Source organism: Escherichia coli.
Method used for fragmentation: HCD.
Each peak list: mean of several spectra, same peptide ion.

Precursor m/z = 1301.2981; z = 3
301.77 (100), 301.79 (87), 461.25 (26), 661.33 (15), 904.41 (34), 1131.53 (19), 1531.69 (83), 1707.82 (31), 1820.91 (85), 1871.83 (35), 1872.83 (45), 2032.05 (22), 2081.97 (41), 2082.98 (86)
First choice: GNQNDASTELNLSHILIPLPENPTSDQVNEAESQAR (60%); alternatively none of these (40%)
Fragment matches:
* 461.25 = y4
* 661.33 = y6 +AE
* 904.41 = y8 +NE
* 1131.53 = y10 +QV
* 1531.69 = y14
* 1871.83 = y17 +PEN
* 2081.97 = y19 +PL
* 1707.82 = b16
* 1820.91 = b17 +I
* 1872.83 = y17 13C
* 2082.98 = y19 13C